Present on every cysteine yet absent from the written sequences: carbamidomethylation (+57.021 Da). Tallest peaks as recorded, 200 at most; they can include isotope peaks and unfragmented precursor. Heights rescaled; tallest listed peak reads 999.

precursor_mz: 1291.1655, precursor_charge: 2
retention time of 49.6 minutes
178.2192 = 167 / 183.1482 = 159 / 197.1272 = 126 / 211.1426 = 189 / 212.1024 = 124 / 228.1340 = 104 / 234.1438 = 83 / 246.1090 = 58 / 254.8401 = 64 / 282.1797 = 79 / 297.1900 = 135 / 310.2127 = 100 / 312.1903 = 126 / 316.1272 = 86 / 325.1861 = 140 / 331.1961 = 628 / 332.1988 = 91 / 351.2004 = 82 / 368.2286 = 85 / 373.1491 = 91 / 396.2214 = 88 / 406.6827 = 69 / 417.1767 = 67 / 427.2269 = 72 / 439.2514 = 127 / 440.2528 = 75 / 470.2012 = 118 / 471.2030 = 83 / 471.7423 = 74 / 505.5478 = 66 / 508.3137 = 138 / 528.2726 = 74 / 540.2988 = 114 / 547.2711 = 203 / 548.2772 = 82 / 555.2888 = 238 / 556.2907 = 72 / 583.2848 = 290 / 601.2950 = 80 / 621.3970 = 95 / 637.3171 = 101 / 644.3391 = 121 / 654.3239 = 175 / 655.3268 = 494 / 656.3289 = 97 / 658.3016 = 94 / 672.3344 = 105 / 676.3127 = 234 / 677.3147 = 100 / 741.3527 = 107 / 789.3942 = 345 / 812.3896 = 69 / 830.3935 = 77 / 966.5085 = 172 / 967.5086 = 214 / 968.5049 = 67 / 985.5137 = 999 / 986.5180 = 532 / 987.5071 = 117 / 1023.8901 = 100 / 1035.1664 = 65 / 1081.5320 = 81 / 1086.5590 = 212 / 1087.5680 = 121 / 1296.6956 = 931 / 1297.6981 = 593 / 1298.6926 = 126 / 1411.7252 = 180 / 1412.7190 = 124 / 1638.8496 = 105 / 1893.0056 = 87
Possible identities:
#1 EFGGPLASAINLDPLTPVIETDPSK, probability 99%
Modifications: none; Molecular formula: C116H185N27O39; Mass error: -6.1 ppm; Bond coverage: 13 of 24; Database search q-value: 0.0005; Protein: SusC-like TonB-dependent receptor (Fjoh_1560, A5FJN2); Residues: 381-405; Neutral mass: 2580.316 Da; Residues the ladder does not order: E1-L6, S8-A9, N11-L12, P14-L15, P17-V18, T21-D22, S24-K25
Assignments:
183.1482 → int(PL-CO)
197.1272 → int(PV)
211.1426 → int(PL)
212.1024 → int(GGP)
228.1340 → int(IN)
234.1438 → y2
282.1797 → int(PLA)
310.2127 → int(PVI)
312.1903 → int(PLT)
316.1272 → b3-H2O
325.1861 → int(GGPL)
331.1961 → y3
332.1988 → y3 isotope
373.1491 → b4-H2O
439.2514 → int(LDPL)
440.2528 → int(LDPL) isotope
470.2012 → b5-H2O
508.3137 → int(PLTPV)
540.2988 → int(PVIET)
547.2711 → y5
548.2772 → y5 isotope
583.2848 → b6-H2O
601.2950 → b6
621.3970 → int(PLTPVI)
644.3391 → a7
654.3239 → b7-H2O
655.3268 → int(PVIETD)
656.3289 → int(PVIETD) isotope
658.3016 → y6-H2O
672.3344 → b7
676.3127 → y6
677.3147 → y6 isotope
741.3527 → b8-H2O
789.3942 → y7
812.3896 → b9-H2O
830.3935 → b9
967.5086 → y9-H2O
968.5049 → y9-H2O isotope
985.5137 → y9
986.5180 → y9 isotope
1086.5590 → y10
1087.5680 → y10 isotope
1296.6956 → y12
1297.6981 → y12 isotope
1298.6926 → y12 2nd isotope
1411.7252 → y13
1412.7190 → y13 isotope
1638.8496 → y15

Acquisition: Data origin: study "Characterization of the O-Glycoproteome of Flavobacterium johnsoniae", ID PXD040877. The analysed material came from Flavobacterium johnsoniae UW101. The study characterises the O-glycoproteome of the gliding Bacteroidota bacterium Flavobacterium johnsoniae, identifying glycosylation sites and the major glycan structure. Cells were fractionated into membrane (cell envelope), soluble and culture fluid fractions. Each fraction was separated by SDS-PAGE into 12 bands and analysed. Sample conditions: strain: UW101; material: soluble fraction; extract: SDS-PAGE gel bands, trypsin digest. The enzyme used for digestion was trypsin. Acquisition was done on Orbitrap Fusion Lumos.